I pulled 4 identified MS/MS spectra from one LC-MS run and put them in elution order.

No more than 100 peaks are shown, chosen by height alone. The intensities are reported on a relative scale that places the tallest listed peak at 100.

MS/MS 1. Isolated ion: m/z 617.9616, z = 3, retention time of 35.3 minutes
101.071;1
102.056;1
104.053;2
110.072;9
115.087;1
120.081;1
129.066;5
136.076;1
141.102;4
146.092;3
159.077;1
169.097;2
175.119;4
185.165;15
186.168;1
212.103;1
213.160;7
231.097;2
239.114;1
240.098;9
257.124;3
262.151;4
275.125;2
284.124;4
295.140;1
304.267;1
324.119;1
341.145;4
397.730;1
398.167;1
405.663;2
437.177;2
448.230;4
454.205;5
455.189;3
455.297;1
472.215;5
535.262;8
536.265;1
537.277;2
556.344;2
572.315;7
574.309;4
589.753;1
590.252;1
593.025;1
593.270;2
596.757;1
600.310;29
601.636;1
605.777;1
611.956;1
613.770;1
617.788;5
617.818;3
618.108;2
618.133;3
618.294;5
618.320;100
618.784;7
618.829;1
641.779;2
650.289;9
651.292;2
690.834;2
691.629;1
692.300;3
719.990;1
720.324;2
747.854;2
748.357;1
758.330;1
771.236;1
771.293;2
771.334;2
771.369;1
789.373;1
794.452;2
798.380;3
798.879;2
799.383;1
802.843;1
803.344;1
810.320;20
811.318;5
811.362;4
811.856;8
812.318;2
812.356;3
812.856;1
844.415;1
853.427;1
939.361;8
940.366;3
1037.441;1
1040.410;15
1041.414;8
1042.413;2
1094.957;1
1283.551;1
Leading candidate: EDARVLKTEC[+57.0215]DSWSR
Chance of being right: 99%
PTMs: carbamidomethylation on C10
Precursor mass error: +2.6 ppm
Intensity explained: 27%
Bonds covered: 9 of 14
Organism: Homo sapiens
Annotated peaks: {"102.06": "a(1)", "175.12": "y(1)", "262.15": "y(2)", "397.73": "b(7)-H2O 2+", "405.66": "y(6) 2+", "448.23": "y(3)", "454.21": "b(4)-H2O", "455.19": "b(4)-NH3", "472.22": "b(4)", "535.26": "y(4)", "536.27": "y(4) 13C", "611.96": "precursor-H2O 3+", "650.29": "y(5)", "651.29": "y(5) 13C", "690.83": "y(11) 2+", "794.45": "b(7)-H2O", "810.32": "y(6)", "811.32": "y(6) 13C", "812.32": "y(6) 13C2", "939.36": "y(7)", "940.37": "y(7) 13C", "1040.41": "y(8)", "1041.41": "y(8) 13C", "1042.41": "y(8) 13C2"}

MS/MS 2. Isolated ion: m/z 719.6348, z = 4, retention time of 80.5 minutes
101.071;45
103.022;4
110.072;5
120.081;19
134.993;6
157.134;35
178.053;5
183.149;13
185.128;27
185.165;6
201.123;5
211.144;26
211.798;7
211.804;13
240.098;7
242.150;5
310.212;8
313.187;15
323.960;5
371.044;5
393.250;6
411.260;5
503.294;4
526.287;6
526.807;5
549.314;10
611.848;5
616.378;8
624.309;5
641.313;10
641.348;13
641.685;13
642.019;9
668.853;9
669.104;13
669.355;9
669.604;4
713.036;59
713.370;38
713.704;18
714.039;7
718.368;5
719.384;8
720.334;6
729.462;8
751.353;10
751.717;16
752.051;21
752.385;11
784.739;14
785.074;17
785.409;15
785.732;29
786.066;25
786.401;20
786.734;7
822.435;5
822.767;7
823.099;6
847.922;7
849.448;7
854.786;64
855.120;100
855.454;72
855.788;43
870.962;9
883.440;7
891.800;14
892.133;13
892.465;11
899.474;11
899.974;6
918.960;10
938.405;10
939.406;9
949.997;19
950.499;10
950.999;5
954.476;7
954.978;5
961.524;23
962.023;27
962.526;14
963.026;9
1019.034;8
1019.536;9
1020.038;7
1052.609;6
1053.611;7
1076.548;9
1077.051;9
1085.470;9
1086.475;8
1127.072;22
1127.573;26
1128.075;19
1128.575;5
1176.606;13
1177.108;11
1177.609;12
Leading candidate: ALQPLVTDDPTQVHHHQEVILVQTR isolated at M+1
Chance of being right: 85%
PTMs: none
Intensity explained: 58%
Bonds covered: 12 of 24
Organism: Homo sapiens
Annotated peaks: {"101.07": "immonium Q", "110.07": "immonium H", "157.13": "a(2)", "185.13": "b(2)", "310.21": "internal PLV", "313.19": "b(3)", "411.26": "internal PLVT", "503.29": "y(4)", "526.29": "internal PLVTD", "611.85": "y(10) 2+", "616.38": "y(5)", "641.31": "internal PLVTDD", "641.35": "y(16) 3+", "641.69": "y(16) 3+ 13C", "642.02": "y(16) 3+ 13C2", "719.38": "precursor 4+", "729.46": "y(6)", "751.72": "y(19) 3+", "752.05": "y(19) 3+ 13C", "752.39": "y(19) 3+ 13C2", "784.74": "y(20) 3+", "785.07": "y(20) 3+ 13C", "785.41": "y(20) 3+ 13C2", "822.44": "y(21) 3+", "822.77": "y(21) 3+ 13C", "823.10": "y(21) 3+ 13C2", "854.79": "y(22) 3+", "855.12": "y(22) 3+ 13C", "855.45": "y(22) 3+ 13C2", "855.79": "y(22) 3+ 13C3", "961.52": "y(16) 2+", "962.02": "y(16) 2+ 13C", "962.53": "y(16) 2+ 13C2", "963.03": "y(16) 2+ 13C3", "1019.03": "y(17) 2+", "1019.54": "y(17) 2+ 13C", "1020.04": "y(17) 2+ 13C2", "1076.55": "y(18) 2+", "1077.05": "y(18) 2+ 13C", "1127.07": "y(19) 2+", "1127.57": "y(19) 2+ 13C", "1128.08": "y(19) 2+ 13C2", "1128.58": "y(19) 2+ 13C3", "1176.61": "y(20) 2+", "1177.11": "y(20) 2+ 13C", "1177.61": "y(20) 2+ 13C2"}

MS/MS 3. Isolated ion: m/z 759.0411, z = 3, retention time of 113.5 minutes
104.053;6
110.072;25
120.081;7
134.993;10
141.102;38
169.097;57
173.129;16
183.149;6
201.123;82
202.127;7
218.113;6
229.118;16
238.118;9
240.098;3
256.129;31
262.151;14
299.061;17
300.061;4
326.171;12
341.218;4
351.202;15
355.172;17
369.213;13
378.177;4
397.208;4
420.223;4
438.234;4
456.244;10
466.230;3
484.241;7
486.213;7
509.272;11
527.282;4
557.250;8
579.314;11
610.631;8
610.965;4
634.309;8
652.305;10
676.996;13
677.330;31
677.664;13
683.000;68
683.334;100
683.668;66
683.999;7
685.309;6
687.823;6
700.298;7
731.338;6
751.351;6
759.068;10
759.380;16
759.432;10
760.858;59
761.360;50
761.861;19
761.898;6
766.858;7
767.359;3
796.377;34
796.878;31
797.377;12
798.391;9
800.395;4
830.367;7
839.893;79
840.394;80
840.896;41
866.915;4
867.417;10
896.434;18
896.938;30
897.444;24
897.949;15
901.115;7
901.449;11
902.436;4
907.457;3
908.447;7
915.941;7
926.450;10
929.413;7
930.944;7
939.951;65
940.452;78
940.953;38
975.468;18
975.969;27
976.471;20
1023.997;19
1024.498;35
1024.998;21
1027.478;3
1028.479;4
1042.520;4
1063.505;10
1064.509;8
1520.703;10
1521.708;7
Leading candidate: DLPASLSAPMSAAHQLQAMHAQ
Chance of being right: 99%
PTMs: none
Precursor mass error: +5.7 ppm
Intensity explained: 80%
Bonds covered: 15 of 21
Organism: Homo sapiens
Annotated peaks: {"104.05": "immonium M", "110.07": "immonium H", "141.10": "internal PA-CO", "169.10": "internal PA", "201.12": "a(2)", "202.13": "a(2) 13C", "218.11": "y(2)", "229.12": "b(2)", "238.12": "internal PAS-H2O", "256.13": "internal PAS", "326.17": "b(3)", "355.17": "y(3)", "369.21": "a(4)", "397.21": "b(4)", "456.24": "a(5)", "466.23": "b(5)-H2O", "484.24": "b(5)", "486.21": "y(4)", "527.28": "internal PASLSA", "557.25": "y(5)", "579.31": "b(6)-H2O", "683.00": "y(20) 3+", "683.33": "y(20) 3+ 13C", "683.67": "y(20) 3+ 13C2", "684.00": "y(20) 3+ 13C3", "685.31": "y(6)", "760.86": "y(14) 2+", "761.36": "y(14) 2+ 13C", "761.86": "y(14) 2+ 13C2", "796.38": "y(15) 2+", "796.88": "y(15) 2+ 13C", "797.38": "y(15) 2+ 13C2", "798.39": "y(7)", "839.89": "y(16) 2+", "840.39": "y(16) 2+ 13C", "840.90": "y(16) 2+ 13C2", "896.43": "y(17) 2+", "896.94": "y(17) 2+ 13C", "897.44": "y(17) 2+ 13C2", "897.95": "y(17) 2+ 13C3", "926.45": "y(8)", "930.94": "y(18)-H2O 2+", "939.95": "y(18) 2+", "940.45": "y(18) 2+ 13C", "940.95": "y(18) 2+ 13C2", "975.47": "y(19) 2+", "975.97": "y(19) 2+ 13C", "976.47": "y(19) 2+ 13C2", "1024.00": "y(20) 2+", "1024.50": "y(20) 2+ 13C", "1025.00": "y(20) 2+ 13C2", "1063.51": "y(9)", "1064.51": "y(9) 13C", "1520.70": "y(14)", "1521.71": "y(14) 13C"}

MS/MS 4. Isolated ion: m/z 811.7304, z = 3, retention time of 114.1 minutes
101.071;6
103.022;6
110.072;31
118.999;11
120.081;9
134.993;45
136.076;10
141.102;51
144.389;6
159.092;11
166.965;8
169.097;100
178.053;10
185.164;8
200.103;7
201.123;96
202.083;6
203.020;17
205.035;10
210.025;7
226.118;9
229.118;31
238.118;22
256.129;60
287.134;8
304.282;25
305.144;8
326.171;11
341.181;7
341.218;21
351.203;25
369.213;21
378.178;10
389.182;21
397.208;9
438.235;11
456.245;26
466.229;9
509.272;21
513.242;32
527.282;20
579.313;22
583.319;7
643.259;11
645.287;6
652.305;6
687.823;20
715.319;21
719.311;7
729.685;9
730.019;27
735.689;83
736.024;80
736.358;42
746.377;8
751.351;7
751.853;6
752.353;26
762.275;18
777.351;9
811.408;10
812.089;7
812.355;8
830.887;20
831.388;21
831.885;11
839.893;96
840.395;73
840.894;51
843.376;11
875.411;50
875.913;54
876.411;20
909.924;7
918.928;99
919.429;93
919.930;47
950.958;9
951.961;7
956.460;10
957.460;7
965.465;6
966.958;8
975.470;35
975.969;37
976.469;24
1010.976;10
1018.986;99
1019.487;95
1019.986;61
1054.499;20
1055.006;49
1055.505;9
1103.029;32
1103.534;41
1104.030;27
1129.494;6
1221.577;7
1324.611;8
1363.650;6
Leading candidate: DLPASLSAPMSAAHQLQAMHAQSA
Chance of being right: 99%
PTMs: none
Precursor mass error: +4.8 ppm
Intensity explained: 76%
Bonds covered: 14 of 23
Organism: Homo sapiens
Annotated peaks: {"101.07": "immonium Q", "110.07": "immonium H", "141.10": "internal PA-CO", "169.10": "internal PA", "200.10": "internal QA", "201.12": "a(2)", "229.12": "b(2)", "238.12": "internal PAS-H2O", "256.13": "internal PAS", "287.13": "y(3)-H2O", "305.14": "y(3)", "326.17": "b(3)", "369.21": "a(4)", "397.21": "b(4)", "456.25": "internal PASLS", "466.23": "b(5)-H2O", "513.24": "y(5)", "527.28": "internal PASLSA", "579.31": "b(6)-H2O", "715.32": "y(7)", "735.69": "y(22) 3+", "736.02": "y(22) 3+ 13C", "736.36": "y(22) 3+ 13C2", "830.89": "y(16)-H2O 2+", "831.39": "y(16)-H2O 2+ 13C", "831.89": "y(16)-H2O 2+ 13C2", "839.89": "y(16) 2+", "840.40": "y(16) 2+ 13C", "840.89": "y(16) 2+ 13C2", "843.38": "y(8)", "875.41": "y(17) 2+", "875.91": "y(17) 2+ 13C", "876.41": "y(17) 2+ 13C2", "909.92": "y(18)-H2O 2+", "918.93": "y(18) 2+", "919.43": "y(18) 2+ 13C", "919.93": "y(18) 2+ 13C2", "956.46": "y(9)", "957.46": "y(9) 13C", "966.96": "y(19)-NH3 2+", "975.47": "y(19) 2+", "975.97": "y(19) 2+ 13C", "976.47": "y(19) 2+ 13C2", "1018.99": "y(20) 2+", "1019.49": "y(20) 2+ 13C", "1019.99": "y(20) 2+ 13C2", "1054.50": "y(21) 2+", "1103.03": "y(22) 2+", "1103.53": "y(22) 2+ 13C", "1104.03": "y(22) 2+ 13C2", "1221.58": "y(11)", "1363.65": "y(13)"}

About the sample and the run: Sample origin: Homo sapiens. U2OS cells expressing lysine-deficient SUMO (K0-SUMO); SUMO-conjugated proteins purified, digested with Lys-C, SUMO-modified peptides enriched, measured unfractionated and in fractions F0-F6 on a Q Exactive HF. Recorded for this sample: strain: U2OS; material: cells; extract: SUMO-modified peptides enriched; method: Q Exactive HF, unfractionated; fraction: unfractionated. The fragmentation method was HCD.